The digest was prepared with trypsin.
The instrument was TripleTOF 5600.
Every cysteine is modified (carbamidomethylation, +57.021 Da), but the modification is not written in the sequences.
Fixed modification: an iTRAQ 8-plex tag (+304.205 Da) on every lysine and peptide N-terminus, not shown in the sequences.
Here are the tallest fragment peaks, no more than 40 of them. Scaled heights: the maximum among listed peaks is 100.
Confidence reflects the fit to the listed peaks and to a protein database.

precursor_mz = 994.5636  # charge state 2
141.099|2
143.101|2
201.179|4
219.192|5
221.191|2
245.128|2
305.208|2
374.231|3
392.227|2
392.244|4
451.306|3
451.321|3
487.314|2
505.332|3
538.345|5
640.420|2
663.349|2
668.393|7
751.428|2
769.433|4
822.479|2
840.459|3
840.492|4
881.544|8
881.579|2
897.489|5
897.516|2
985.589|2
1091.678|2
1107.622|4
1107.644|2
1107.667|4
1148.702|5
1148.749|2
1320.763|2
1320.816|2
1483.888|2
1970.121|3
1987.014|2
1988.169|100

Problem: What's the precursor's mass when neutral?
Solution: Subtract 1.00728 from the m/z and multiply the result by 2: 1987.113 Da.

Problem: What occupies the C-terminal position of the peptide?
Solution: It is lysine (K).

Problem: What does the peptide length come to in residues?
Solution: Number of residues: 13.

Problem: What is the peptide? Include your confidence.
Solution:
1. SLYTAGPLPFVSK (confidence 99%)

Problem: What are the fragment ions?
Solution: 392.244 b1 | 451.321 y1 | 487.314 b2-H2O | 505.332 b2 | 538.345 y2 | 668.393 b3 | 751.428 b4-H2O | 769.433 b4 | 822.479 b5-H2O | 840.492 b5 | 881.544 y5 | 897.489 b6 | 985.589 precursor-H2O++ | 1091.678 y7 | 1107.644 b8 | 1148.702 y8 | 1320.763 y10 | 1988.169 precursor

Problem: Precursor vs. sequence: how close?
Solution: Computed m/z 994.5875, giving -24.0 ppm error.

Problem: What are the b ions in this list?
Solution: b1, b2, b3, b4, b5, b6 and b8.

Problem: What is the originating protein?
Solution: Protein argonaute (Ahy_A05g022602, A0A445D151), residues 263 to 275 (other genes whose proteins hold it: 1).